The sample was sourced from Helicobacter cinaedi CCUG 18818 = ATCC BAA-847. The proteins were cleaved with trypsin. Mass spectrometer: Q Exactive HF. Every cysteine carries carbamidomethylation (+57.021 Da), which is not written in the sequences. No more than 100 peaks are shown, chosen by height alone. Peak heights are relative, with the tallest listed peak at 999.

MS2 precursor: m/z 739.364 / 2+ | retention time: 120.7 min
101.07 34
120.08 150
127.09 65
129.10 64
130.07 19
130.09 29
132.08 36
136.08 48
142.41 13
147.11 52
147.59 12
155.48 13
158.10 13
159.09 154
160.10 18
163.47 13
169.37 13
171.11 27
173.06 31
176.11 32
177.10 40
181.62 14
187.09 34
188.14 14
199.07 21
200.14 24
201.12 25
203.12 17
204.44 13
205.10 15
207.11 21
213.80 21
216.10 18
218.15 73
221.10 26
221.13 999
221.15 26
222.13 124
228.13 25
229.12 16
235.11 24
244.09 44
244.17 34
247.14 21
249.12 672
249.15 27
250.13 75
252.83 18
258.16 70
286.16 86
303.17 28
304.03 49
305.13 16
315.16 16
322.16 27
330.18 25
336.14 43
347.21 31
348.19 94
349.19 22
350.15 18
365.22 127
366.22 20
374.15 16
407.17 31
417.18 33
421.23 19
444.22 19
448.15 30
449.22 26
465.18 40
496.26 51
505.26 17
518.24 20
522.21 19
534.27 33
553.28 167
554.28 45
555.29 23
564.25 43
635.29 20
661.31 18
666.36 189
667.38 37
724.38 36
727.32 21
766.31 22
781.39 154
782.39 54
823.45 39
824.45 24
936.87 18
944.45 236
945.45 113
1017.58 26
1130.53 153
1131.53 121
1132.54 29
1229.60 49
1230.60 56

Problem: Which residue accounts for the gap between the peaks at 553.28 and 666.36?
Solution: The match is leucine or isoleucine (L/I): gap 113.08, residue mass 113.08.

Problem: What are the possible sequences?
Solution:
1. TFVWYDIGMFAK (confidence 99%)

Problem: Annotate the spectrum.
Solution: imm. F 120.08 | y1-H2O+ 129.10 | y1-NH3+ 130.09 | imm. Y 136.08 | y1+ 147.11 | imm. W 159.09 | imm. W 13C 160.10 | int(IG) 171.11 | y2-H2O+ 200.14 | y2-NH3+ 201.12 | y2+ 218.15 | a2+ 221.13 | a2+ 13C 222.13 | int(DI) 229.12 | int(FV) 247.14 | b2+ 249.12 | b2+ 13C 250.13 | int(VW-CO) 258.16 | int(VW) 286.16 | int(WY-CO) 322.16 | b3-H2O+ 330.18 | int(GMF) 336.14 | y3-H2O+ 347.21 | b3+ 348.19 | b3+ 13C 349.19 | int(WY) 350.15 | y3+ 365.22 | y3+ 13C 366.22 | int(GMFA) 407.17 | int(DIGM) 417.18 | int(VWY) 449.22 | int(WYD) 465.18 | y4+ 496.26 | b4+ 534.27 | y5+ 553.28 | y5+ 13C 554.28 | y5+ 13C2 555.29 | y6+ 666.36 | y7+ 781.39 | y7+ 13C 782.39 | y8+ 944.45 | y8+ 13C 945.45 | y9+ 1130.53 | y9+ 13C 1131.53 | y9+ 13C2 1132.54 | y10+ 1229.60 | y10+ 13C 1230.60

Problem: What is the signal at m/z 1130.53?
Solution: mz=1130.53; ion=y9+; description=the last 9 residues (WYDIGMFAK), charge 1+

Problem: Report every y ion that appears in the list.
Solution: y1, y2, y3, y4, y5, y6, y7, y8, y9 and y10.

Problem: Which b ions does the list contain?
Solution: b2, b3 and b4.

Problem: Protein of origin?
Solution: Uncharacterized protein (HCCG_02207, A0ABN0BEU9), residues 164 to 175 (shared; other genes: 1).